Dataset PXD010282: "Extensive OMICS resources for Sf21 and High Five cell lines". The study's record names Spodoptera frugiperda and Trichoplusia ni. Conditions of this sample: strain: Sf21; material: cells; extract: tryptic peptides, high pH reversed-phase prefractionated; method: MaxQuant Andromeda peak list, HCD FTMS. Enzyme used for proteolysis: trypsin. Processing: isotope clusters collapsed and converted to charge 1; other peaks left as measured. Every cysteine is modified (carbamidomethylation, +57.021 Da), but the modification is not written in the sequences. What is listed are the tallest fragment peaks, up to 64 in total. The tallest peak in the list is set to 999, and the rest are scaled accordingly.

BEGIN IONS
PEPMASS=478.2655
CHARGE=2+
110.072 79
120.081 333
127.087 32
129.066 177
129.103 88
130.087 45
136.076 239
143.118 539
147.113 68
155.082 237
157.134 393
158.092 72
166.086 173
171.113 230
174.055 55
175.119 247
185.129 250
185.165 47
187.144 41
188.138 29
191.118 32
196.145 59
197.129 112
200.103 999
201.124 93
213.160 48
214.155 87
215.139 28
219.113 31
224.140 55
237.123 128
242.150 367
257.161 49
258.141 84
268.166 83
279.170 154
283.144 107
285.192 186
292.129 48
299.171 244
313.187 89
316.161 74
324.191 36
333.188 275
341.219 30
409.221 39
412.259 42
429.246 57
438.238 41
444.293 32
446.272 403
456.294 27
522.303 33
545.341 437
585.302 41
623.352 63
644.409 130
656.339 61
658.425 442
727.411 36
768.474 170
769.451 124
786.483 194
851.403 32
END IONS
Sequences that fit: {"QALDVPQGK": "55%"}
Observed mass: 954.516 Da
Peak identities: y1-H2O 129.103, y1-NH3 130.087, y1 147.113, b2 200.103, a3 285.192, b3 313.187, y4 429.246